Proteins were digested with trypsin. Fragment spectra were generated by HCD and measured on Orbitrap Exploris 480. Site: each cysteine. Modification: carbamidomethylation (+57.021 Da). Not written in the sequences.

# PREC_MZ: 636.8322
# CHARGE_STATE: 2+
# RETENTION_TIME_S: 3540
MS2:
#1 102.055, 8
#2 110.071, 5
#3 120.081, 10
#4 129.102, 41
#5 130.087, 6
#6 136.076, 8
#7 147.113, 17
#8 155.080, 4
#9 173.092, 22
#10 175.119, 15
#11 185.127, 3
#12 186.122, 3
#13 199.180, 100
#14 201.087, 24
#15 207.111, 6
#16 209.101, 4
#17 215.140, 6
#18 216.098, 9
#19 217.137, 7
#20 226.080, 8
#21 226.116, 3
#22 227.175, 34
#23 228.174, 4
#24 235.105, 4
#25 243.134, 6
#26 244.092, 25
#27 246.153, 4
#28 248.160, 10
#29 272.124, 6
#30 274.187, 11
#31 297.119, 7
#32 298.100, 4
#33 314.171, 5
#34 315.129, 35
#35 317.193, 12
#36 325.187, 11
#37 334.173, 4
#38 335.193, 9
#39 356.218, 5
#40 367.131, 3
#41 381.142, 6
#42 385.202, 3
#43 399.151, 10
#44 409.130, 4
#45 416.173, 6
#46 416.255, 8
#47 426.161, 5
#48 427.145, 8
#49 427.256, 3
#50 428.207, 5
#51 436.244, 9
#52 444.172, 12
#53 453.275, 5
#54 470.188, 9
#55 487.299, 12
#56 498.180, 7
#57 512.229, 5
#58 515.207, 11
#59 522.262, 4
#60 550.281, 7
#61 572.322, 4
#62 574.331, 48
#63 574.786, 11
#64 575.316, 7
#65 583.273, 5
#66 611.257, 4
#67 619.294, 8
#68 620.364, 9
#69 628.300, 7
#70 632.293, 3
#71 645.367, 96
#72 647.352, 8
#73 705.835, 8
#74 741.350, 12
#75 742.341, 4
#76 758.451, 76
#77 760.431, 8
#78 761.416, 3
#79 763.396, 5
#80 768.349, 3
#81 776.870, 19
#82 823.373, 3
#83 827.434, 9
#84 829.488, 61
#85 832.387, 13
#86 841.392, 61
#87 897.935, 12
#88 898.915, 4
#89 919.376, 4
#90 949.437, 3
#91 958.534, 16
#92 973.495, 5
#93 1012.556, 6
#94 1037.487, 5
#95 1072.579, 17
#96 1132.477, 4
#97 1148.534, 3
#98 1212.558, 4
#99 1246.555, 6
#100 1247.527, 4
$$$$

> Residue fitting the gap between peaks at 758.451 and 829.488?
The match is alanine (A): gap 71.037, residue mass 71.037.

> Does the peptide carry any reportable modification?
No, none.

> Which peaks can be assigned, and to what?
175.119: y(1) | 246.153: y(2) | 317.193: y(3) | 416.255: y(4) | 487.299: y(5) | 574.331: y(6) | 645.367: y(7) | 758.451: y(8) | 829.488: y(9) | 958.534: y(10) | 1072.579: y(11) | 201.087: b(2) | 315.129: b(3) | 444.172: b(4) | 515.207: b(5) | 628.300: b(6) | 297.119: b(3)-18 | 298.100: b(3)-17 | 426.161: b(4)-18 | 427.145: b(4)-17 | 498.180: b(5)-17 | 768.349: b(8)-18 | 173.092: a(2) | 185.127: internal AL | 216.098: internal EN-28 | 226.080: internal EN-18 | 244.092: internal EN | 314.171: internal EAL | 102.055: Imm-E

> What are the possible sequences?
AENEALASAVAAR - secure
Likely interfering peptide: IIEAAFDNRDNVNTSTK (3+), giving 147.113: y(1) | 227.175: b(2) | 248.160: y(2) | 335.193: y(3) | 356.218: b(3) | 427.256: b(4) | 550.281: y(5) | 763.396: y(7)